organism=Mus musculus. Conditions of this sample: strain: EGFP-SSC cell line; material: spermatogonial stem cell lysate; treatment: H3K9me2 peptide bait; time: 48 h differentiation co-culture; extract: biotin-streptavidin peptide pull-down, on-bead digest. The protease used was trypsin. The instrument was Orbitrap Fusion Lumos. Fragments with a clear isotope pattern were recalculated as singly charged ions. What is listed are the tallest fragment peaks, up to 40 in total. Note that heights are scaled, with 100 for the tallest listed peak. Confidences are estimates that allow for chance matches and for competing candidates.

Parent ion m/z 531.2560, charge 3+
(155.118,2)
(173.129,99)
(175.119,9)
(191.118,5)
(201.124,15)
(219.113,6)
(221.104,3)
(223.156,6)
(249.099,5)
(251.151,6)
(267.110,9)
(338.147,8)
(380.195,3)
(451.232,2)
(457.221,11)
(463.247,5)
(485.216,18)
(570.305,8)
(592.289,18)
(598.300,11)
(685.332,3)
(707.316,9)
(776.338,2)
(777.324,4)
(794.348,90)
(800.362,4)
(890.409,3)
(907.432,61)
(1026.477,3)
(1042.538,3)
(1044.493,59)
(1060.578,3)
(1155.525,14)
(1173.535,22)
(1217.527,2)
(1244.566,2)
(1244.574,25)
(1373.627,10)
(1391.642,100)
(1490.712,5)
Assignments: 175.12: y1; 463.25: y3; 592.29: y4; 707.32: y5; 794.35: y6; 907.43: y7; 1044.49: y8; 1173.54: y9; 1244.57: y10; 1391.64: y11; 1490.71: y12; 201.12: b2; 685.33: b6; 776.34: y6-H2O; 777.32: y6-NH3; 890.41: y7-NH3; 1026.48: y8-H2O; 1155.53: y9-H2O; 1373.63: y11-H2O; 173.13: a2; 191.12: int. FA-CO; 219.11: int. FA; 223.16: int. HI-CO; 249.10: int. EH-H2O; 251.15: int. HI; 267.11: int. EH; 338.15: int. AEH; 380.20: int. EHI; 451.23: int. AEHI; 485.22: int. FAEH
First choice: TVFAEHISDEC(+57.02)KR
Match confidence: near certain, 99%
Molecular formula: C67H106N20O23S
Calculated monoisotopic mass: 1590.7460 Da
Precursor mass error: +0.1 ppm
Bonds covered: 11 of 12
From protein: Large ribosomal subunit protein uL3 (Rpl3, P27659)
Residues: 104-116
Taxon: Mus musculus